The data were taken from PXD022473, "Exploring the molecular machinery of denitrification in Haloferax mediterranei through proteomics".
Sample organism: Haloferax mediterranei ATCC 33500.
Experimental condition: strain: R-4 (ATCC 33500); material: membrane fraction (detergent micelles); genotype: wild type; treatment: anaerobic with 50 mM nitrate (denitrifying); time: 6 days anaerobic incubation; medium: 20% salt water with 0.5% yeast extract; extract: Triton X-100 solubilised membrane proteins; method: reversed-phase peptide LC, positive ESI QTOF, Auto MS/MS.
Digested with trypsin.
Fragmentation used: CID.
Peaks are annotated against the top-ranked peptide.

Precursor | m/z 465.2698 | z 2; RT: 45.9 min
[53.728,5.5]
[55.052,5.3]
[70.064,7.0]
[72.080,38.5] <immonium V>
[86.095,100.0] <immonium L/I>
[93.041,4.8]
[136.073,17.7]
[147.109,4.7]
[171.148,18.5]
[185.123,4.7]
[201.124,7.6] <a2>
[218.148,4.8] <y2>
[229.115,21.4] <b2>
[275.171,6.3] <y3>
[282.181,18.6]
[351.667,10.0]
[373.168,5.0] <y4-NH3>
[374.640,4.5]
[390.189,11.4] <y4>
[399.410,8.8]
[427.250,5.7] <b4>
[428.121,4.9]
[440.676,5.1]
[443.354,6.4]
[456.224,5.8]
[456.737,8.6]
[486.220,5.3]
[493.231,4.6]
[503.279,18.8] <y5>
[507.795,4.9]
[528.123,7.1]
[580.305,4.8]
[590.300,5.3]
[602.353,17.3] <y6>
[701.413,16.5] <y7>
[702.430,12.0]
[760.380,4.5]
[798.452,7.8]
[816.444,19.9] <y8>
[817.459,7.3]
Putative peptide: LS(fo)VVIDGAK
Probability correct: 80%
Not ruled out: (fo)-LSVVIDGAK, probability 10%
Source protein: Type IV pilin (HFX_2456, I3R7D1) | Position in protein: 87-95 | Measured neutral mass: 928.525 Da